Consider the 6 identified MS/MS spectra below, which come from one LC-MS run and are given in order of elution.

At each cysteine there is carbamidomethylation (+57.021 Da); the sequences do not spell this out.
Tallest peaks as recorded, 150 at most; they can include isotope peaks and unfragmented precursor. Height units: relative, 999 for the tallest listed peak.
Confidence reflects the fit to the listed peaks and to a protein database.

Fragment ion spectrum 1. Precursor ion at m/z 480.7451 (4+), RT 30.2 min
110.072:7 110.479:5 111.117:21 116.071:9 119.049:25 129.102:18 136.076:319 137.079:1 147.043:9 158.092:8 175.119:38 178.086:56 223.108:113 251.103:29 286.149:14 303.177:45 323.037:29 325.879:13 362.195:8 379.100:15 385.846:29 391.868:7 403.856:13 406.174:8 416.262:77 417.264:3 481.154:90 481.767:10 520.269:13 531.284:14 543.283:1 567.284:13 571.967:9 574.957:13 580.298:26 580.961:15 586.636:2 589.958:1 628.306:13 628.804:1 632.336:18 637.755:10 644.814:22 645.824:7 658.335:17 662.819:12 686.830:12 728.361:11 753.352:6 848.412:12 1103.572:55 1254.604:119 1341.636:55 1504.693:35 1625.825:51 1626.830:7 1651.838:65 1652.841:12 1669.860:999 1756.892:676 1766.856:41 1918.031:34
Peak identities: 1669.860 (y14+), 1756.892 (y15+), 136.076 (immonium Y), 223.108 (a2+), 416.262 (y3+), 1651.838 (y14-H2O+), 1103.572 (y9+), 303.177 (y2+), 175.119 (y1+), 1504.693 (b13+), 251.103 (b2+), 580.298 (b10++), 644.814 (b11++), 632.336 (y5+), 658.335 (y11++), 286.149 (y2-NH3+), 531.284 (y4+), 567.284 (internal-PRTPD), 848.412 (y7+), 1652.841 (y14-H2O+ 13C), 686.830 (b12-NH3++), 158.092 (y1-NH3+), 417.264 (y3+ 13C), 137.079 (immonium Y 13C), 543.283 (y9-H2O++)
Best hit: YSPRTPDRVSETDIQR
Match probability: 99%
Alternative assignments: none close
Residues whose order the peaks leave open: P3-T5, P6-D7, R8-V9

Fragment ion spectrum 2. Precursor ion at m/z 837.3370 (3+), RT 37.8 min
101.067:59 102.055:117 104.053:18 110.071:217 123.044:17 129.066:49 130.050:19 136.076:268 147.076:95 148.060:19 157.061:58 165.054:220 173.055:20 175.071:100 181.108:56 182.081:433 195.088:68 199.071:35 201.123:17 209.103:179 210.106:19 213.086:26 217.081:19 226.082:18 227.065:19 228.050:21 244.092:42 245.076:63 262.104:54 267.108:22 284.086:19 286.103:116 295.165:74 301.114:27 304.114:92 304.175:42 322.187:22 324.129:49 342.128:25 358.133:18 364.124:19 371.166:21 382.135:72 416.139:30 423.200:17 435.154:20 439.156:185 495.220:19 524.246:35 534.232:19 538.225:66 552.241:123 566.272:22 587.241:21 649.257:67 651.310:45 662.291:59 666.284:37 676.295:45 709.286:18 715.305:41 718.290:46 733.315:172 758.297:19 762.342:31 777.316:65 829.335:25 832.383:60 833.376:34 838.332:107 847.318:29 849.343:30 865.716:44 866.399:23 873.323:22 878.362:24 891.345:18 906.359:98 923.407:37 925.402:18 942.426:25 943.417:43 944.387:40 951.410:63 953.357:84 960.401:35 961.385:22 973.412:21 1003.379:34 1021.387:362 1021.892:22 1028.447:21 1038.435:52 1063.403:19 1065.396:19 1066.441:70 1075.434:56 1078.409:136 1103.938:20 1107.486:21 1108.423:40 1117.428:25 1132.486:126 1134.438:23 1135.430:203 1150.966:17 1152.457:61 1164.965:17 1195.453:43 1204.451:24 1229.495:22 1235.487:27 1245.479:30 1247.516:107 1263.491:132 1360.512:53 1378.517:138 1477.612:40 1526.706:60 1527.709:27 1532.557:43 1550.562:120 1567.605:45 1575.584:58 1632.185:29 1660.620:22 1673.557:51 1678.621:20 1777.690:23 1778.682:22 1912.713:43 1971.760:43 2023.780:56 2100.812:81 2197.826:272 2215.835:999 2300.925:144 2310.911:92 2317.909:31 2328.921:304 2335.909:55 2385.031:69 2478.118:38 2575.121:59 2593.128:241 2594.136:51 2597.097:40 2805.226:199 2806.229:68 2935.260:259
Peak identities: 2215.835 (b21+), 182.081 (y1+), 1021.387 (b9+), 2328.921 (b22+), 2197.826 (b21-H2O+), 136.076 (immonium Y), 110.071 (immonium H), 1135.430 (b11+), 439.156 (internal-GHED), 733.315 (y6+), 2300.925 (a22+), 1378.517 (b13+), 1078.409 (b10+), 1263.491 (b12+), 1132.486 (y10+), 1550.562 (b15+), 102.055 (immonium E), 286.103 (b3-H2O+), 1247.516 (y11+), 175.071 (b2+), 906.359 (b8+), 147.076 (a2+), 2310.911 (b22-H2O+), 304.114 (b3+), 2100.812 (b20+), 295.165 (y2+), 382.135 (internal-HED), 195.088 (internal-GH), 777.316 (b7+), 245.076 (internal-DE), 832.383 (y7+), 662.291 (b6+), 157.061 (b2-H2O+), 1360.512 (b13-H2O+), 1038.435 (y19++), 324.129 (internal-GHE), 676.295 (y5+), 1971.760 (b19+), 943.417 (y8-NH3+), 1532.557 (b15-H2O+), 244.092 (internal-QD), 715.305 (y6-H2O+), 1108.423 (b21++), 199.071 (internal-SE-H2O), 1003.379 (b9-H2O+), 2317.909 (y21-H2O+), 1245.479 (b12-H2O+), 416.139 (internal-QDGD), 1235.487 (a12+), 301.114 (internal-GQD), 1117.428 (b11-H2O+), 942.426 (y8-H2O+), 878.362 (a8+), 1777.690 (b17+), 267.108 (internal-HE), 1778.682 (b17+ 13C), 1229.495 (y11-H2O+), 1660.620 (b16-H2O+), 1678.621 (b16+), 1103.938 (y20++), 435.154 (b4+), 173.055 (internal-DG), 217.081 (internal-SE), 364.124 (internal-HED-H2O), 495.220 (internal-HEDL), 227.065 (internal-DE-H2O), 358.133 (internal-DGGQ), 104.053 (immonium M), 423.200 (internal-VGHE), 1164.965 (b22++)
Best hit: SSEMARDEDGGQDGDQVGHEDLY
Match probability: 99%
Alternative assignments: none close
Residues whose order the peaks leave open: A5-R6, G14-D15

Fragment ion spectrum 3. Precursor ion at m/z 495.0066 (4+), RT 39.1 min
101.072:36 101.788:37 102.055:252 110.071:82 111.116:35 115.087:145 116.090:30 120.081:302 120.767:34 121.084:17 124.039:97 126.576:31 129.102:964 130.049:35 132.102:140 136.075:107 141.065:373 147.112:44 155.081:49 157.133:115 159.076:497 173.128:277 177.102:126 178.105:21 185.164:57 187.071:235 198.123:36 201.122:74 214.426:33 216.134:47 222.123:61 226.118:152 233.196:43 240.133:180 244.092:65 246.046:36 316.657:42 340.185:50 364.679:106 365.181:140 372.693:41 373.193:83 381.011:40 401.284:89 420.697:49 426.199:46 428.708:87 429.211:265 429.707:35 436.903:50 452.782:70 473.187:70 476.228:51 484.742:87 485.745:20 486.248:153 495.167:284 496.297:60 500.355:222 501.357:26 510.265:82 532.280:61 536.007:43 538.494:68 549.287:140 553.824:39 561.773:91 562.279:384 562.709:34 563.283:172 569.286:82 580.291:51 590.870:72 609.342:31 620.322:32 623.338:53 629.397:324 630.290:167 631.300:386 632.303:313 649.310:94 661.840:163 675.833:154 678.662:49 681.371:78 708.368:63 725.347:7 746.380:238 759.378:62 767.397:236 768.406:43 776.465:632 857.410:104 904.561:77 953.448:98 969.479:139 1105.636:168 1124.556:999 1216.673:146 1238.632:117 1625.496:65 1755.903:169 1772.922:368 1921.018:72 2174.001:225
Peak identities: 776.465 (y6+), 159.076 (a2+), 1772.922 (y15-H2O+), 629.397 (y5+), 120.081 (immonium F), 429.211 (internal-KGEN), 102.055 (immonium E), 767.397 (y13++), 187.071 (b2+), 500.355 (y4+), 1105.636 (y9+), 1216.673 (y10-NH3+), 132.102 (y1+), 401.284 (y3+), 904.561 (y7+), 452.782 (y7++), 426.199 (b4-H2O+), 101.072 (immonium Q), 501.357 (y4+ 13C), 121.084 (immonium F 13C)
Best hit: GEEKGENQNSKFEVRLL
Match probability: 99%
Alternative assignments: none close
Residues whose order the peaks leave open: G1-E2, E3-K4, G5-Q8, N9-S10, R15-L16

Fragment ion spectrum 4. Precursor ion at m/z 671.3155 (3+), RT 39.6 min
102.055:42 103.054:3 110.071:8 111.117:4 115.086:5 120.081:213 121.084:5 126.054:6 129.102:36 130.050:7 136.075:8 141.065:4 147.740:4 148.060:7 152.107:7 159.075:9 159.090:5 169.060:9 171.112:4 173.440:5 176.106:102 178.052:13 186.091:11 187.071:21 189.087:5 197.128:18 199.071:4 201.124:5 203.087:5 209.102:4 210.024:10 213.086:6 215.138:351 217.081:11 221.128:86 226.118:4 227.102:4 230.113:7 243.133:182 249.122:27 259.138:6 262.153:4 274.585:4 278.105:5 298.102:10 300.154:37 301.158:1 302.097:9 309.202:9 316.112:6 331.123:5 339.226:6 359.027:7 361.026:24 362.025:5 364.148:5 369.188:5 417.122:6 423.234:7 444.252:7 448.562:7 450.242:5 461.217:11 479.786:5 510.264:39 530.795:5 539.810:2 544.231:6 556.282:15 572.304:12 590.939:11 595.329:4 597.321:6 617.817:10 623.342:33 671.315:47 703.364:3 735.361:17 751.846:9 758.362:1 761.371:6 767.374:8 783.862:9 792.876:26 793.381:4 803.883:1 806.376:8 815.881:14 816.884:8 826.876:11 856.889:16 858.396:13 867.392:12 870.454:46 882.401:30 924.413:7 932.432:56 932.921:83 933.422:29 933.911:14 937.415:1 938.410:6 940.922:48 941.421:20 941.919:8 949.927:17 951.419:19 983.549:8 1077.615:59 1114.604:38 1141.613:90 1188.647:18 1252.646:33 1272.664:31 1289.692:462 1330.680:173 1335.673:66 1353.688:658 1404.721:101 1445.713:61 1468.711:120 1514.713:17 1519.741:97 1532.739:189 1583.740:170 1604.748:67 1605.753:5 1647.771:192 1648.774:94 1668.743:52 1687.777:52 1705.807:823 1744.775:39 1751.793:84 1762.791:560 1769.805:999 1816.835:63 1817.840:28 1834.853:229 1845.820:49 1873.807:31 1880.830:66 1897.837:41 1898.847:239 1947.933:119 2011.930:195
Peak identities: 1769.805 (y15+), 1705.807 (y15-CH4SO+), 1353.688 (y11+), 1289.692 (y11-CH4SO+), 215.138 (a2+), 1898.847 (y16+), 1834.853 (y16-CH4SO+), 120.081 (immonium F), 2011.930 (parent+), 243.133 (b2+), 1583.740 (y13+), 1468.711 (y12+), 1404.721 (y12-CH4SO+), 1519.741 (y13-CH4SO+), 1141.613 (y9+), 1751.793 (y15-H2O+), 1880.830 (y16-H2O+), 1335.673 (y11-H2O+), 1077.615 (y9-CH4SO+), 940.922 (y16-H2O++), 671.315 (parent+++), 102.055 (y1-H2O+), 510.264 (y4+), 300.154 (b3+), 187.071 (internal-EG), 941.421 (y16-H2O++ 13C), 949.927 (y16++), 856.889 (y14++), 298.102 (internal-EGE-H2O), 751.846 (b13++), 159.075 (internal-EG-CO), 169.060 (internal-EG-H2O), 783.862 (y13-NH3++), 302.097 (internal-GED), 941.919 (y16-H2O++ 13C2), 423.234 (y3+), 417.122 (internal-GEDD), 259.138 (y2-NH3+), 213.086 (internal-DP), 316.112 (internal-EGE), 369.188 (internal-PDR), 121.084 (immonium F 13C), 201.124 (internal-LS), 301.158 (b3+ 13C)
Best hit: LEGEDDPDRSM[Oxidation]KLSFRT
Match probability: 99%
Alternative assignments: none close
Residues whose order the peaks leave open: P7-D8, R9-L13, F15-T17

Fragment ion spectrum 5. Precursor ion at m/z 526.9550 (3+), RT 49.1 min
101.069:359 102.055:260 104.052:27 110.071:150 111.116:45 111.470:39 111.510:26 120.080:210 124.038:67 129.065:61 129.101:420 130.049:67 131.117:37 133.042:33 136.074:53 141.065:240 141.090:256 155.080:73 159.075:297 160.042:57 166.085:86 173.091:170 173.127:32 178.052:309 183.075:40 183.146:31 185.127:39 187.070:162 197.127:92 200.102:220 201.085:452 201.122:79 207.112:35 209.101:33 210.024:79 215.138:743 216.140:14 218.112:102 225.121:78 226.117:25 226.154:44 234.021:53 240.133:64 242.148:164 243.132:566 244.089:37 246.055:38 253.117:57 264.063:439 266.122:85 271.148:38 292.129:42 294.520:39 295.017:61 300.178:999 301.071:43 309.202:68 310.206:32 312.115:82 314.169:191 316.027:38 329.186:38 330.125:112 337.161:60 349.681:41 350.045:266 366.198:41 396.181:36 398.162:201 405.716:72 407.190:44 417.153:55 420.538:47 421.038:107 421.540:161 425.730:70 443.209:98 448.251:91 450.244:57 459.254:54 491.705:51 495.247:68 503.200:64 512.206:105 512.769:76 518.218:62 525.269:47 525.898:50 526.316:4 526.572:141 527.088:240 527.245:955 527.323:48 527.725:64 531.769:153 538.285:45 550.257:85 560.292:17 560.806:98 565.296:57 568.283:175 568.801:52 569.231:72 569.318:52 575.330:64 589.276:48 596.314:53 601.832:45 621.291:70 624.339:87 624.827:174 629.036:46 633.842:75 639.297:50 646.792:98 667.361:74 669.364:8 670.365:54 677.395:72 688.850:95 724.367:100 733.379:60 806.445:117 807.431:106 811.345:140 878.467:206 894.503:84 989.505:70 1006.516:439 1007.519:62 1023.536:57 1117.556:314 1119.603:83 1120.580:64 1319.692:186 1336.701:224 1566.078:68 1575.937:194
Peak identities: 215.138 (a2+), 243.132 (b2+), 201.085 (y2-NH3+), 1006.516 (y9-NH3+), 101.069 (immonium Q), 102.055 (immonium E), 1336.701 (y12+), 200.102 (y2-H2O+), 314.169 (b3+), 1319.692 (y12-NH3+), 624.827 (b11++), 110.071 (immonium H), 330.125 (internal-EAE), 218.112 (y2+), 724.367 (y13-H2O++), 560.806 (b10++), 443.209 (b4+), 448.251 (b8-NH3++), 624.339 (y11-H2O++), 894.503 (y8+), 1119.603 (y10-NH3+), 312.115 (internal-EAE-H2O), 225.121 (b2-H2O+), 667.361 (y6+), 1120.580 (b10+), 1007.519 (y9-NH3+ 13C), 337.161 (internal-AHQ), 733.379 (y13++), 450.244 (internal-AHQL), 1023.536 (y9+), 459.254 (y4+), 596.314 (y5+), 538.285 (b5-H2O+), 216.140 (a2+ 13C)
Best hit: IEAELEKVAHQLQA
Match probability: 99%
Alternative assignments: none close
Residues whose order the peaks leave open: K7-V8, Q13-A14

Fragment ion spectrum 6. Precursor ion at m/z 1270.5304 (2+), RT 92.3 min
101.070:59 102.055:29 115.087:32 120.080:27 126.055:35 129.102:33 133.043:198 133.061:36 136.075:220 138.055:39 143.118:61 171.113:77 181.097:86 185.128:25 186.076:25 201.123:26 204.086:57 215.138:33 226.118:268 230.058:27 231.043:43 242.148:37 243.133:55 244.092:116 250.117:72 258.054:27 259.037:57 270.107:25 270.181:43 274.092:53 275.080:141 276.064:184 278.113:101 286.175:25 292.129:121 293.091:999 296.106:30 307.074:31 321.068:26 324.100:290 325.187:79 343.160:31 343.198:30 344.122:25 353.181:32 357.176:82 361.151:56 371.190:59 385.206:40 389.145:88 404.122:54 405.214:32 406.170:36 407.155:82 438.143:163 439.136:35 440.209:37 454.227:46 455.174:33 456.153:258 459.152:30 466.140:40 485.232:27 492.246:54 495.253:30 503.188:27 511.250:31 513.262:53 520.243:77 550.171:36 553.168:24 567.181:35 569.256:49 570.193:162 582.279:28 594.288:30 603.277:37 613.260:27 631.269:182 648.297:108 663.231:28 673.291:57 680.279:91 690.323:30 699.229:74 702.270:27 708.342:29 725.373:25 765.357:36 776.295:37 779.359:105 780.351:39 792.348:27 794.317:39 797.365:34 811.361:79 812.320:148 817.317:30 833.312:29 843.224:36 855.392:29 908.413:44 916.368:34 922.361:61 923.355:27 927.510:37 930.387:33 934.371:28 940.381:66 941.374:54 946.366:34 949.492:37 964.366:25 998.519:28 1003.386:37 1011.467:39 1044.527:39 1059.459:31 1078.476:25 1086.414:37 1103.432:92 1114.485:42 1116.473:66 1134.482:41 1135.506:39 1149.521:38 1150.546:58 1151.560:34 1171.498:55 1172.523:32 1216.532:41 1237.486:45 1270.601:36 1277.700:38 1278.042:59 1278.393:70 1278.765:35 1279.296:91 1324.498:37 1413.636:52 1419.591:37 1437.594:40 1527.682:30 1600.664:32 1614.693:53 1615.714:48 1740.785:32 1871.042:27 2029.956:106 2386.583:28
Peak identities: 293.091 (y2+), 456.153 (y3+), 136.075 (immonium Y), 133.043 (immonium C(cam)), 276.064 (y2-NH3+), 438.143 (y3-H2O+), 570.193 (y4+), 812.320 (y6+), 275.080 (y2-H2O+), 1103.432 (y8+), 389.145 (internal-ENY-H2O), 357.176 (internal-LEN), 407.155 (internal-ENY), 699.229 (y5+), 940.381 (y7+), 922.361 (y7-H2O+), 371.190 (internal-QLE), 101.070 (immonium Q), 361.151 (internal-SIC), 404.122 (internal-DQC), 1237.486 (b10+), 1216.532 (y9+), 1437.594 (b12+), 794.317 (y6-H2O+), 1324.498 (b11+), 1419.591 (b12-H2O+), 776.295 (b6+), 1086.414 (y8-NH3+), 550.171 (internal-QCCT), 133.061 (y1+), 439.136 (y3-NH3+), 567.181 (internal-ENYC), 946.366 (b8-H2O+), 1600.664 (b13+), 353.181 (internal-QLE-H2O), 1059.459 (b9-H2O+), 343.160 (internal-VDQ), 102.055 (immonium E), 485.232 (internal-QLEN), 503.188 (internal-VDQC), 964.366 (b8+), 553.168 (y4-NH3+)
Best hit: IVDQCCTSICSLYQLENYCN
Match probability: 99%
Alternative assignments: none close
Residues whose order the peaks leave open: I1-C6, T7-S8, I9-C10

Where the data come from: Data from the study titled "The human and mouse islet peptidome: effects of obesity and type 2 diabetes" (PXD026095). The study's record names Homo sapiens and Mus musculus. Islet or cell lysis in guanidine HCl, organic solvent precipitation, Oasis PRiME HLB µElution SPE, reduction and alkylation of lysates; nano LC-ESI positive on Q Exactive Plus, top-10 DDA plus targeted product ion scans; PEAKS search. The peptides were not produced by a protease digestion step.